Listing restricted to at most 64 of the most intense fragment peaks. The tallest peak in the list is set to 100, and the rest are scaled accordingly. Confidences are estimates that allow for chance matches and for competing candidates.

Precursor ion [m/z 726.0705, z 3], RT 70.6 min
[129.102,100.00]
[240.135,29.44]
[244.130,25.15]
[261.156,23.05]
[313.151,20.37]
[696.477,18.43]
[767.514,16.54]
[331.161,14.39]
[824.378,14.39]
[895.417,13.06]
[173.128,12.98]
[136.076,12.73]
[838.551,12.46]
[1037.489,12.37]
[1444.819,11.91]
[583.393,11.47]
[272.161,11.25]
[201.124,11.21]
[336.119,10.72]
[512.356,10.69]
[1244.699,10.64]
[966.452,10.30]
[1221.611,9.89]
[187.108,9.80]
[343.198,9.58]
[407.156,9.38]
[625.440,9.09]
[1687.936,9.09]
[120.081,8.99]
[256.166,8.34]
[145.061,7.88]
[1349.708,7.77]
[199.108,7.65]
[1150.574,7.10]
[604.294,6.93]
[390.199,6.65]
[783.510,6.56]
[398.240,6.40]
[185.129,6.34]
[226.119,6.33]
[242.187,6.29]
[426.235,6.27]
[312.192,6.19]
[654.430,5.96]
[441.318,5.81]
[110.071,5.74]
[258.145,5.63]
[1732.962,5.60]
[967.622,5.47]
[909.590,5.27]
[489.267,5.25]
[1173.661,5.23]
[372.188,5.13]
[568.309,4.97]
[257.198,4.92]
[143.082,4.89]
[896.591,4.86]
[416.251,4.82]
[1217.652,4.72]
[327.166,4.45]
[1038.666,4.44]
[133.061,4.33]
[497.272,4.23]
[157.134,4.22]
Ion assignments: 133.06 -> y1; 136.08 -> Imm-Y; 145.06 -> b2; 226.12 -> b3-H2O; 244.13 -> b3; 256.17 -> int(LAA); 261.16 -> y2; 272.16 -> int(SLA); 313.15 -> b4-H2O; 331.16 -> b4; 336.12 -> int(GYD); 343.20 -> int(SLAA); 372.19 -> y3-H2O; 390.20 -> y3; 407.16 -> int(AGYD); 426.24 -> b5-H2O; 441.32 -> int(ALKK); 489.27 -> y4; 497.27 -> b6-H2O; 568.31 -> b7-H2O; 604.29 -> y5; 824.38 -> y7; 895.42 -> y8; 966.45 -> y9; 1037.49 -> y10; 1150.57 -> y11; 1221.61 -> y12; 1349.71 -> y13; 1687.94 -> b18; 1732.96 -> y17
Call: SGVSLAALKKALAAAGYDVEKN [0.99]
PTMs: none
Monoisotopic mass: 2175.1899 Da
Explained intensity: 44%
Cleavages seen: 16 of 21
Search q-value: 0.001
Neutral mass: 2175.190 Da

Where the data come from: The sample material stems from Homo sapiens. Conditions of this sample: material: lung tumor tissue; clinical group: non-small cell lung carcinoma; extract: MHC class I immunoprecipitation (W6/32), eluted peptides. A protease was not used on the sample before the peptides were measured. The data come from orbitrap.